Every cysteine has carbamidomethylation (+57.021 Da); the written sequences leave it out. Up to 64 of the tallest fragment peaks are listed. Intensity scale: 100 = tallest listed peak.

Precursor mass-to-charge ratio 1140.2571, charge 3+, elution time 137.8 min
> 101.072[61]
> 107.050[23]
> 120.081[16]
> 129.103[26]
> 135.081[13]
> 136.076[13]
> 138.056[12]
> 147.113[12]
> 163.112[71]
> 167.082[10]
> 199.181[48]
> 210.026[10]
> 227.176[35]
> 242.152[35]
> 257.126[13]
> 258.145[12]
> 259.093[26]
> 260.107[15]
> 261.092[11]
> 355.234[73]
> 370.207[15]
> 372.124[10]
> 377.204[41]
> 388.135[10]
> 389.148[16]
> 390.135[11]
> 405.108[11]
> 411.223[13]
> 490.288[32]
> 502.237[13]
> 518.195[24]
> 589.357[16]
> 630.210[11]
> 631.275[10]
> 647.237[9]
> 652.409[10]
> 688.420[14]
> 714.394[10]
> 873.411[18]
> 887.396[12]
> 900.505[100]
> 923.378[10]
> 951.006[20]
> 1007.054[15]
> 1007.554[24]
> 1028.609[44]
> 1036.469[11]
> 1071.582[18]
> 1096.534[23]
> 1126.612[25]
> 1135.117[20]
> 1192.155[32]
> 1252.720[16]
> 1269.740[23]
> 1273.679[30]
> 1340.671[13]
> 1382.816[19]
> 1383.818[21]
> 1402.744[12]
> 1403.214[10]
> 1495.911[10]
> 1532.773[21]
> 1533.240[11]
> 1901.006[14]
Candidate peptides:
1. ILQMEEEYIQQ[+0.9840]LCEDIIQLKPDVVITEK: outside chance
2. ILQMEEEYIQ[+0.9840]QLCEDIIQLKPDVVITEK: outside chance
3. ILQMEEEYIQQLCEDIIQLKPDVVITEK selected as M+1: outside chance
Peak assignments under the best match: 101.072: Q immonium | 129.103: y1-H2O+ | 136.076: Y immonium | 147.113: y1+ | 199.181: a2+ | 227.176: b2+ | 242.152: int(LQ) | 258.145: y2-H2O+ | 259.093: int(EE) | 260.107: int(QM) | 261.092: int(ME) | 355.234: b3+ | 372.124: int(MEE-H2O) | 377.204: y3+ | 388.135: int(EEE) | 389.148: int(QME) | 390.135: int(MEE) | 405.108: int(CED) | 411.223: int(PDVV) | 490.288: y4+ | 502.237: int(LQME) | 518.195: int(QMEE) | 589.357: y5+ | 688.420: y6+ | 873.411: b7+ | 900.505: y8+ | 1007.054: y17++ | 1007.554: y17++ M+1 | 1028.609: y9+ | 1036.469: b8+ | 1071.582: y18++ | 1126.612: y19-H2O++ | 1192.155: y20++ | 1252.720: y11-NH3+ | 1269.740: y11+ | 1273.679: y21++ | 1382.816: y12+ | 1383.818: y12+ M+1 | 1495.911: y13+ | 1532.773: y25++

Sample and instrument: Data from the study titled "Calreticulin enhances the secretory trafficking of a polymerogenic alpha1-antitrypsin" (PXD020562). The origin of the sample is Homo sapiens. The sample was digested using trypsin. Fragmentation type: HCD.